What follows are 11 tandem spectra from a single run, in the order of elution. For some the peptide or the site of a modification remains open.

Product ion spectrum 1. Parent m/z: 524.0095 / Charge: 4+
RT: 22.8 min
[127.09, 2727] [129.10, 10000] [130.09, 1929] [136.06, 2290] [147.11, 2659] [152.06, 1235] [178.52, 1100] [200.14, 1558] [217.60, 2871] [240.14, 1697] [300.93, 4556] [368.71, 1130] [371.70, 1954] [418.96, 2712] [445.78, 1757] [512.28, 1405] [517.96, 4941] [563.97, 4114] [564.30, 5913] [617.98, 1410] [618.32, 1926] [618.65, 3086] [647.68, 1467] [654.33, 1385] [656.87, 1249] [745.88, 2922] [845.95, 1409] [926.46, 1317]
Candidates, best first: no reliable match

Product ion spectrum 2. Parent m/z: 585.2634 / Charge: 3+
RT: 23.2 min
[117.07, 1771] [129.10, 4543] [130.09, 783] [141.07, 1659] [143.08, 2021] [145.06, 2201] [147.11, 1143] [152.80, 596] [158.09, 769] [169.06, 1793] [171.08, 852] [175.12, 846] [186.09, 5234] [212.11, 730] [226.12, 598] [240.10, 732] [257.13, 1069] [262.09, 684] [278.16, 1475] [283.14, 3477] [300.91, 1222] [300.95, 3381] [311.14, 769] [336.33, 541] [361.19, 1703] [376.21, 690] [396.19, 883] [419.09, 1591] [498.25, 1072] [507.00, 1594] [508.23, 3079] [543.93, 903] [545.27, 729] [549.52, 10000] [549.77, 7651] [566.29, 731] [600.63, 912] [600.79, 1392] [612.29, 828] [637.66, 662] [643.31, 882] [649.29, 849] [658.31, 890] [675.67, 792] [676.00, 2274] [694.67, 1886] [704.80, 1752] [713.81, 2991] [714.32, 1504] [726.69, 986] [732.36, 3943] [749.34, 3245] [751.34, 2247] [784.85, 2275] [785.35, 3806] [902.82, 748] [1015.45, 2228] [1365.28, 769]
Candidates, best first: {"ANAAENTDDKSTEEMK": "fairly confident, 90%"}
Ions assigned:
[117.07, 1771](unassigned) [129.10, 4543](y1-H2O) [130.09, 783](y1-NH3) [141.07, 1659](unassigned) [143.08, 2021](unassigned) [145.06, 2201](unassigned) [147.11, 1143](y1) [152.80, 596](unassigned) [158.09, 769](a2) [169.06, 1793](b2-NH3) [171.08, 852](unassigned) [175.12, 846](unassigned) [186.09, 5234](b2) [212.11, 730](unassigned) [226.12, 598](unassigned) [240.10, 732](b3-NH3) [257.13, 1069](b3) [262.09, 684](unassigned) [278.16, 1475](y2) [283.14, 3477](unassigned) [300.91, 1222](unassigned) [300.95, 3381](unassigned) [311.14, 769](b4-NH3) [336.33, 541](unassigned) [361.19, 1703](unassigned) [376.21, 690](unassigned) [396.19, 883](unassigned) [419.09, 1591](unassigned) [498.25, 1072](unassigned) [507.00, 1594](unassigned) [508.23, 3079](unassigned) [543.93, 903](unassigned) [545.27, 729](unassigned) [549.52, 10000](unassigned) [549.77, 7651](unassigned) [566.29, 731](unassigned) [600.63, 912](unassigned) [600.79, 1392](unassigned) [612.29, 828](unassigned) [637.66, 662](unassigned) [643.31, 882](unassigned) [649.29, 849](y11++) [658.31, 890](unassigned) [675.67, 792](unassigned) [676.00, 2274](unassigned) [694.67, 1886](unassigned) [704.80, 1752](y12-H2O++) [713.81, 2991](y12++) [714.32, 1504](unassigned) [726.69, 986](unassigned) [732.36, 3943](unassigned) [749.34, 3245](y13++) [751.34, 2247](unassigned) [784.85, 2275](y14++) [785.35, 3806](y14++ 13C) [902.82, 748](unassigned) [1015.45, 2228](unassigned) [1365.28, 769](unassigned)

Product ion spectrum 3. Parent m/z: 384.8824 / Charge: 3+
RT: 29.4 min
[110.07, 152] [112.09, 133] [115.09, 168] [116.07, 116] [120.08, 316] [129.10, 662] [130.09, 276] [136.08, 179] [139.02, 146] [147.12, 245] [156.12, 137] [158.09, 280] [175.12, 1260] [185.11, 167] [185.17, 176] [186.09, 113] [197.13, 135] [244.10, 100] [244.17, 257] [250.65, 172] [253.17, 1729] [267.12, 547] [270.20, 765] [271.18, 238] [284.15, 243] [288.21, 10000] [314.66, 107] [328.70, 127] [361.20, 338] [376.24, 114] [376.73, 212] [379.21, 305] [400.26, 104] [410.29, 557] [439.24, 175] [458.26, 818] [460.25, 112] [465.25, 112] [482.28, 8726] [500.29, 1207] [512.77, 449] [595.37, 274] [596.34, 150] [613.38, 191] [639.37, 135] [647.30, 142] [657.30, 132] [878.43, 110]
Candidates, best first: {"KFNFRPSEK": "tentative, 40%"}
Ions assigned:
[110.07, 152](unassigned) [112.09, 133](imm(R-NH3)) [115.09, 168](unassigned) [116.07, 116](unassigned) [120.08, 316](imm(F)) [129.10, 662](unassigned) [130.09, 276](y1-NH3) [136.08, 179](unassigned) [139.02, 146](unassigned) [147.12, 245](y1) [156.12, 137](unassigned) [158.09, 280](unassigned) [175.12, 1260](unassigned) [185.11, 167](unassigned) [185.17, 176](unassigned) [186.09, 113](unassigned) [197.13, 135](unassigned) [244.10, 100](unassigned) [244.17, 257](unassigned) [250.65, 172](unassigned) [253.17, 1729](unassigned) [267.12, 547](unassigned) [270.20, 765](unassigned) [271.18, 238](unassigned) [284.15, 243](unassigned) [288.21, 10000](unassigned) [314.66, 107](unassigned) [328.70, 127](unassigned) [361.20, 338](unassigned) [376.24, 114](unassigned) [376.73, 212](unassigned) [379.21, 305](p-NH3+++) [400.26, 104](unassigned) [410.29, 557](unassigned) [439.24, 175](b7++) [458.26, 818](unassigned) [460.25, 112](unassigned) [465.25, 112](unassigned) [482.28, 8726](unassigned) [500.29, 1207](unassigned) [512.77, 449](y8++) [595.37, 274](unassigned) [596.34, 150](unassigned) [613.38, 191](unassigned) [639.37, 135](unassigned) [647.30, 142](unassigned) [657.30, 132](unassigned) [878.43, 110](unassigned)

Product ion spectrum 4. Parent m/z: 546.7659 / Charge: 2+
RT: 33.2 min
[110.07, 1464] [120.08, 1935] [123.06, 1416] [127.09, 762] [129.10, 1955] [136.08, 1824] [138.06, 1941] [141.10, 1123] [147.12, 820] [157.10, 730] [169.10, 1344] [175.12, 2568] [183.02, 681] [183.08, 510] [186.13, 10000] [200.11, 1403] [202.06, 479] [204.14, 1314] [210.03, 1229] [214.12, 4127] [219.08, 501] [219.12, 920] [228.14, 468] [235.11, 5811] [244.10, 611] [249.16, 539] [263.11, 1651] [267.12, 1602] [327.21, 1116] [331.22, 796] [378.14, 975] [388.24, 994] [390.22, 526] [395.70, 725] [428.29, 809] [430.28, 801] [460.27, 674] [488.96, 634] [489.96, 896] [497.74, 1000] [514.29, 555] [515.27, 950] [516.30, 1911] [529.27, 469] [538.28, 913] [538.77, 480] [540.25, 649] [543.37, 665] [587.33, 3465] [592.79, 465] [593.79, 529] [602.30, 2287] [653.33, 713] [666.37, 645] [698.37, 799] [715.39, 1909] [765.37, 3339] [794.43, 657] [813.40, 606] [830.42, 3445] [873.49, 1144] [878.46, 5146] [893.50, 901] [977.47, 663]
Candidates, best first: no peptide assigned

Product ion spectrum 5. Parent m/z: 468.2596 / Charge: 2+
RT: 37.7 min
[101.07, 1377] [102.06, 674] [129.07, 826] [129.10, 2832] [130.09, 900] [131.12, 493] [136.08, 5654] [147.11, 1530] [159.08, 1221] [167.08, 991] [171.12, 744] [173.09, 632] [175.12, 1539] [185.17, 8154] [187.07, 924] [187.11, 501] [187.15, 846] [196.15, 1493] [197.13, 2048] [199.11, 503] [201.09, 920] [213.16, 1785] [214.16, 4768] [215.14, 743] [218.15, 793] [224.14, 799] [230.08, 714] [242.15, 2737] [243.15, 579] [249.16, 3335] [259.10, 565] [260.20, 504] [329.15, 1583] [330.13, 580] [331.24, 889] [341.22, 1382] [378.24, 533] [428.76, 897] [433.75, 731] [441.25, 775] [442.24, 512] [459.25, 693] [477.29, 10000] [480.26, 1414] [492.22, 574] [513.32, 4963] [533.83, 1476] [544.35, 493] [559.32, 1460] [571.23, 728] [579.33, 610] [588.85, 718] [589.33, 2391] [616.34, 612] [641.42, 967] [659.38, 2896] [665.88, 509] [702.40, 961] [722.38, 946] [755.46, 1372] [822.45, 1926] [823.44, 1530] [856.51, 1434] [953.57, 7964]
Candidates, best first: {"QDLVAYAR": "doubtful, 35%"}
Ions assigned:
[101.07, 1377](a1) [102.06, 674](unassigned) [129.07, 826](unassigned) [129.10, 2832](unassigned) [130.09, 900](unassigned) [131.12, 493](unassigned) [136.08, 5654](imm(Y)) [147.11, 1530](unassigned) [159.08, 1221](unassigned) [167.08, 991](unassigned) [171.12, 744](unassigned) [173.09, 632](unassigned) [175.12, 1539](y1) [185.17, 8154](unassigned) [187.07, 924](unassigned) [187.11, 501](unassigned) [187.15, 846](unassigned) [196.15, 1493](unassigned) [197.13, 2048](unassigned) [199.11, 503](unassigned) [201.09, 920](unassigned) [213.16, 1785](unassigned) [214.16, 4768](unassigned) [215.14, 743](unassigned) [218.15, 793](unassigned) [224.14, 799](unassigned) [230.08, 714](unassigned) [242.15, 2737](unassigned) [243.15, 579](unassigned) [249.16, 3335](unassigned) [259.10, 565](unassigned) [260.20, 504](unassigned) [329.15, 1583](unassigned) [330.13, 580](unassigned) [331.24, 889](unassigned) [341.22, 1382](unassigned) [378.24, 533](unassigned) [428.76, 897](unassigned) [433.75, 731](unassigned) [441.25, 775](unassigned) [442.24, 512](unassigned) [459.25, 693](p-H2O++) [477.29, 10000](unassigned) [480.26, 1414](y4) [492.22, 574](unassigned) [513.32, 4963](unassigned) [533.83, 1476](unassigned) [544.35, 493](unassigned) [559.32, 1460](unassigned) [571.23, 728](unassigned) [579.33, 610](y5) [588.85, 718](unassigned) [589.33, 2391](unassigned) [616.34, 612](unassigned) [641.42, 967](unassigned) [659.38, 2896](unassigned) [665.88, 509](unassigned) [702.40, 961](unassigned) [722.38, 946](unassigned) [755.46, 1372](unassigned) [822.45, 1926](unassigned) [823.44, 1530](unassigned) [856.51, 1434](unassigned) [953.57, 7964](unassigned)

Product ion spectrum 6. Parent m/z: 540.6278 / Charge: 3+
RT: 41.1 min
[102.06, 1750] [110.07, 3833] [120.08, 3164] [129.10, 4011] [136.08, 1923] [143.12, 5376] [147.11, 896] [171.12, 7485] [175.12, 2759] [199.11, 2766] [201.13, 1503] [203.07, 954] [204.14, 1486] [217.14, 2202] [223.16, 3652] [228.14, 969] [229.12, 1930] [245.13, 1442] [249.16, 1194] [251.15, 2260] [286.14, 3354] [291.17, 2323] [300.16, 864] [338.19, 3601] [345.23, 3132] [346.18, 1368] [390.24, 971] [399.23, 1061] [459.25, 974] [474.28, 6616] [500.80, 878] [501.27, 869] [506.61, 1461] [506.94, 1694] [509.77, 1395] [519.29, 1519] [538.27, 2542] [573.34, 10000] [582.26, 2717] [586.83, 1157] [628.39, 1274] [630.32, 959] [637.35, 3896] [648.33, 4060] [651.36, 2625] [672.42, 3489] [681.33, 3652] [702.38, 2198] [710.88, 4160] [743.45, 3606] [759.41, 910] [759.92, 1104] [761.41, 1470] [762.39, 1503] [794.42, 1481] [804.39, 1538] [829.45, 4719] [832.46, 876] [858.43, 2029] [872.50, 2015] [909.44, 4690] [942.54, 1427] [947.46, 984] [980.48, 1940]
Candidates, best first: {"TPFTGDKEAVVEAVR with an M+1 precursor": "fairly confident, 90%"}
Ions assigned:
[102.06, 1750](imm(E)) [110.07, 3833](unassigned) [120.08, 3164](imm(F)) [129.10, 4011](unassigned) [136.08, 1923](unassigned) [143.12, 5376](unassigned) [147.11, 896](unassigned) [171.12, 7485](a2) [175.12, 2759](y1) [199.11, 2766](b2) [201.13, 1503](unassigned) [203.07, 954](unassigned) [204.14, 1486](unassigned) [217.14, 2202](unassigned) [223.16, 3652](unassigned) [228.14, 969](unassigned) [229.12, 1930](unassigned) [245.13, 1442](unassigned) [249.16, 1194](unassigned) [251.15, 2260](unassigned) [286.14, 3354](unassigned) [291.17, 2323](unassigned) [300.16, 864](int. EAV) [338.19, 3601](unassigned) [345.23, 3132](y3) [346.18, 1368](b3) [390.24, 971](unassigned) [399.23, 1061](int. EAVV) [459.25, 974](unassigned) [474.28, 6616](y4) [500.80, 878](y9++) [501.27, 869](unassigned) [506.61, 1461](y14+++) [506.94, 1694](y14+++ 13C) [509.77, 1395](unassigned) [519.29, 1519](unassigned) [538.27, 2542](unassigned) [573.34, 10000](y5) [582.26, 2717](unassigned) [586.83, 1157](y11++) [628.39, 1274](unassigned) [630.32, 959](unassigned) [637.35, 3896](y12++) [648.33, 4060](unassigned) [651.36, 2625](unassigned) [672.42, 3489](y6) [681.33, 3652](unassigned) [702.38, 2198](unassigned) [710.88, 4160](y13++) [743.45, 3606](y7) [759.41, 910](y14++) [759.92, 1104](unassigned) [761.41, 1470](unassigned) [762.39, 1503](unassigned) [794.42, 1481](unassigned) [804.39, 1538](unassigned) [829.45, 4719](unassigned) [832.46, 876](unassigned) [858.43, 2029](unassigned) [872.50, 2015](y8) [909.44, 4690](unassigned) [942.54, 1427](unassigned) [947.46, 984](b9) [980.48, 1940](unassigned)

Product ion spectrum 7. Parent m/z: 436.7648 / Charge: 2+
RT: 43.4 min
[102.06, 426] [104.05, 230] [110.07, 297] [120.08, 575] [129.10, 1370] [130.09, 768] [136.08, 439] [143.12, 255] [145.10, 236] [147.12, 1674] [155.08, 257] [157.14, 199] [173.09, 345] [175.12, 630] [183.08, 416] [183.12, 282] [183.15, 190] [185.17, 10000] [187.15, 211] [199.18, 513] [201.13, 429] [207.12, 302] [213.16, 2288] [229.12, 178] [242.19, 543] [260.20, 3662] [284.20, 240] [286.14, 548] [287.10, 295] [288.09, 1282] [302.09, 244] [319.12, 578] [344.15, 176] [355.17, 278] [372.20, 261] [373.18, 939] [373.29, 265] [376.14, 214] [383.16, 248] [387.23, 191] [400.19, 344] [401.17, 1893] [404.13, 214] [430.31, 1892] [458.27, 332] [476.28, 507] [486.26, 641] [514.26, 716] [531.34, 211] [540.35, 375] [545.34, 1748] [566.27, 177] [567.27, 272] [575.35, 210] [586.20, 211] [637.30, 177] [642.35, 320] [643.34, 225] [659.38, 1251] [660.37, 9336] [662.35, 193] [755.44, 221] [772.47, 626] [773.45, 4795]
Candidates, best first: {"VLAEVDVK": "tentative, 45%"}
Ions assigned:
[102.06, 426](imm(E)) [104.05, 230](unassigned) [110.07, 297](unassigned) [120.08, 575](unassigned) [129.10, 1370](y1-H2O) [130.09, 768](y1-NH3) [136.08, 439](unassigned) [143.12, 255](unassigned) [145.10, 236](unassigned) [147.12, 1674](y1) [155.08, 257](unassigned) [157.14, 199](unassigned) [173.09, 345](unassigned) [175.12, 630](unassigned) [183.08, 416](unassigned) [183.12, 282](unassigned) [183.15, 190](unassigned) [185.17, 10000](a2) [187.15, 211](unassigned) [199.18, 513](unassigned) [201.13, 429](int. EV-CO) [207.12, 302](unassigned) [213.16, 2288](b2) [229.12, 178](int. EV) [242.19, 543](unassigned) [260.20, 3662](unassigned) [284.20, 240](b3) [286.14, 548](unassigned) [287.10, 295](unassigned) [288.09, 1282](unassigned) [302.09, 244](unassigned) [319.12, 578](unassigned) [344.15, 176](int. EVD) [355.17, 278](unassigned) [372.20, 261](unassigned) [373.18, 939](unassigned) [373.29, 265](unassigned) [376.14, 214](unassigned) [383.16, 248](unassigned) [387.23, 191](y7++) [400.19, 344](unassigned) [401.17, 1893](unassigned) [404.13, 214](unassigned) [430.31, 1892](unassigned) [458.27, 332](unassigned) [476.28, 507](unassigned) [486.26, 641](unassigned) [514.26, 716](unassigned) [531.34, 211](unassigned) [540.35, 375](unassigned) [545.34, 1748](unassigned) [566.27, 177](unassigned) [567.27, 272](unassigned) [575.35, 210](unassigned) [586.20, 211](unassigned) [637.30, 177](unassigned) [642.35, 320](y6-H2O) [643.34, 225](y6-NH3) [659.38, 1251](unassigned) [660.37, 9336](y6) [662.35, 193](unassigned) [755.44, 221](y7-H2O) [772.47, 626](unassigned) [773.45, 4795](y7)

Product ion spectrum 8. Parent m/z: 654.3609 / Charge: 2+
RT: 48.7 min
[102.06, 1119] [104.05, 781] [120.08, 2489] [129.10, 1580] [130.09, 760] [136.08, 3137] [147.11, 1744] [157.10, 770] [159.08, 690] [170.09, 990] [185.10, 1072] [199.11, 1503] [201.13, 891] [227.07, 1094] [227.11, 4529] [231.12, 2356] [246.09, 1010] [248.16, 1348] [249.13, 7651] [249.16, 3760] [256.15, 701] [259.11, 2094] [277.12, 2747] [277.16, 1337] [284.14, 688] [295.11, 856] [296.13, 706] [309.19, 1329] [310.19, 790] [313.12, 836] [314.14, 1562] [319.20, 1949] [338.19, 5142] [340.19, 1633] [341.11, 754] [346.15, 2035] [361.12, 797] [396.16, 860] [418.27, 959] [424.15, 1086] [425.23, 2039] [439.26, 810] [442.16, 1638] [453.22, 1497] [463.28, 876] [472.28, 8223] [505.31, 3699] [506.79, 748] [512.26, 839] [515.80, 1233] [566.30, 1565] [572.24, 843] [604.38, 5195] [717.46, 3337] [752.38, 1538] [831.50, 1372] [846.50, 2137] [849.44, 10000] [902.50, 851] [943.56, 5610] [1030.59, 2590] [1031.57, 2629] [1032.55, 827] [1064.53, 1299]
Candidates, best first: {"EFSPEIVSVATK with an M+1 precursor": "fairly confident, 90%"}
Ions assigned:
[102.06, 1119](a1) [104.05, 781](unassigned) [120.08, 2489](imm(F)) [129.10, 1580](y1-H2O) [130.09, 760](y1-NH3) [136.08, 3137](unassigned) [147.11, 1744](y1) [157.10, 770](int. SP-CO) [159.08, 690](unassigned) [170.09, 990](unassigned) [185.10, 1072](int. SP) [199.11, 1503](int. PE-CO) [201.13, 891](unassigned) [227.07, 1094](unassigned) [227.11, 4529](int. PE) [231.12, 2356](unassigned) [246.09, 1010](unassigned) [248.16, 1348](y2) [249.13, 7651](a2) [249.16, 3760](unassigned) [256.15, 701](unassigned) [259.11, 2094](b2-H2O) [277.12, 2747](b2) [277.16, 1337](unassigned) [284.14, 688](unassigned) [295.11, 856](unassigned) [296.13, 706](int. SPE-H2O) [309.19, 1329](unassigned) [310.19, 790](unassigned) [313.12, 836](unassigned) [314.14, 1562](int. SPE) [319.20, 1949](y3) [338.19, 5142](unassigned) [340.19, 1633](int. PEI) [341.11, 754](unassigned) [346.15, 2035](b3-H2O) [361.12, 797](unassigned) [396.16, 860](unassigned) [418.27, 959](y4) [424.15, 1086](unassigned) [425.23, 2039](unassigned) [439.26, 810](int. PEIV) [442.16, 1638](unassigned) [453.22, 1497](unassigned) [463.28, 876](y9-H2O++) [472.28, 8223](y9++) [505.31, 3699](y5) [506.79, 748](unassigned) [512.26, 839](unassigned) [515.80, 1233](y10++) [566.30, 1565](unassigned) [572.24, 843](b5-H2O) [604.38, 5195](y6) [717.46, 3337](y7) [752.38, 1538](unassigned) [831.50, 1372](unassigned) [846.50, 2137](y8) [849.44, 10000](unassigned) [902.50, 851](unassigned) [943.56, 5610](y9) [1030.59, 2590](y10) [1031.57, 2629](unassigned) [1032.55, 827](unassigned) [1064.53, 1299](unassigned)

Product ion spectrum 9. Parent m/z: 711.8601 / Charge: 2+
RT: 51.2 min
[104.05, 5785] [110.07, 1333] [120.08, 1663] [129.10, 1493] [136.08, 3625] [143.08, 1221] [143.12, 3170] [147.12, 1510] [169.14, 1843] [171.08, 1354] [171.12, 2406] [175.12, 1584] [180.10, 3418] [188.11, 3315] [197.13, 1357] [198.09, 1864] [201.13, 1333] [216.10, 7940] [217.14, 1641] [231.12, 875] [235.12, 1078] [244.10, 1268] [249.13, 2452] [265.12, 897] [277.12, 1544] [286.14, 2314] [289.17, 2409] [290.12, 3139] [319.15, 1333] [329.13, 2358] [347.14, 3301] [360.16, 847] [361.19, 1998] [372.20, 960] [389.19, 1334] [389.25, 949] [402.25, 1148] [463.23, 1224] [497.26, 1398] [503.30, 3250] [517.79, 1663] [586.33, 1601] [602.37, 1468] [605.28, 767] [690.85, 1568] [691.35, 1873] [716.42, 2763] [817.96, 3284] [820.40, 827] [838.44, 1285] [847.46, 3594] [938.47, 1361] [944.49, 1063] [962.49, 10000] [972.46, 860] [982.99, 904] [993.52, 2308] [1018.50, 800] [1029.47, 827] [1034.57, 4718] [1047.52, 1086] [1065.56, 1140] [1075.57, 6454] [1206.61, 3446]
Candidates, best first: unknown

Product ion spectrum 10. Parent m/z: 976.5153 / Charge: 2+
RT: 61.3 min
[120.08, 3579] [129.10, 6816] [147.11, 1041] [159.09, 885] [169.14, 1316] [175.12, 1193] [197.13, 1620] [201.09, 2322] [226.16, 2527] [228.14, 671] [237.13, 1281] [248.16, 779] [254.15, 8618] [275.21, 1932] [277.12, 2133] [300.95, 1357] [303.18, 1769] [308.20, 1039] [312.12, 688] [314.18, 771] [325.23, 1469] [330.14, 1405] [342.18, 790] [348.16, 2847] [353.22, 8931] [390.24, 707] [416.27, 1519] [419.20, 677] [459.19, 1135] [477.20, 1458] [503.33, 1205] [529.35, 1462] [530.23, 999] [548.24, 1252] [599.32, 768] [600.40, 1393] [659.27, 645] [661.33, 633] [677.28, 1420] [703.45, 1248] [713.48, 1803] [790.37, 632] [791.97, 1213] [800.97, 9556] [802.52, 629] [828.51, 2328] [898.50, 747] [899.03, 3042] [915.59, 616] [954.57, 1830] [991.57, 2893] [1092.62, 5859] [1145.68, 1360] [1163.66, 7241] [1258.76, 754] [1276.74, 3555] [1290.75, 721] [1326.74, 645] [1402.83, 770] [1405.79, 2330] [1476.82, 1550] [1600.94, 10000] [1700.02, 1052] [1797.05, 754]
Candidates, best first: none found

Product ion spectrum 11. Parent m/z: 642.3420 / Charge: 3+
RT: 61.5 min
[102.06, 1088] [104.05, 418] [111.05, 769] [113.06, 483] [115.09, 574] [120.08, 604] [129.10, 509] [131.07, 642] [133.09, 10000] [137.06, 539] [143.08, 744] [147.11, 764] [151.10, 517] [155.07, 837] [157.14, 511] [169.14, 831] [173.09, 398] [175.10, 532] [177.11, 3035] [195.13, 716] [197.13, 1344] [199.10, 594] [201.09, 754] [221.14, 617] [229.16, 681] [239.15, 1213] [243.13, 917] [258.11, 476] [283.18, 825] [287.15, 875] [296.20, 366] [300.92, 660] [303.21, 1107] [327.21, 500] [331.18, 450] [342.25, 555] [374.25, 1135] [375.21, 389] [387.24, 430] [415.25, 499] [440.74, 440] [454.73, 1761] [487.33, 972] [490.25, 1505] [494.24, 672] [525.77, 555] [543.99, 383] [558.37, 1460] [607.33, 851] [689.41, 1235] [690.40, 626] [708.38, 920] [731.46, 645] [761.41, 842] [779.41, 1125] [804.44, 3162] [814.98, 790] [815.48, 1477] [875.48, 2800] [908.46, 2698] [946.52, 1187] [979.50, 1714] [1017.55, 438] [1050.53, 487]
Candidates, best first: none found

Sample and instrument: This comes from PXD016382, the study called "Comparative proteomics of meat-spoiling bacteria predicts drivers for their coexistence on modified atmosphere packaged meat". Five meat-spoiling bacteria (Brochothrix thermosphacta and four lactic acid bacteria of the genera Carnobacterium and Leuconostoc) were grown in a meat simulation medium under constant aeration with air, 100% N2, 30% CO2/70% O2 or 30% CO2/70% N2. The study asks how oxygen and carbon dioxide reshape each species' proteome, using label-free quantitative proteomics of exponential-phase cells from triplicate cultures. Sample details: material: bacterial cells; medium: meat simulation medium; time: exponential growth phase. The digest was prepared with trypsin. The peptide ions were fragmented by HCD; the mass spectrometer was Q Exactive HF-X.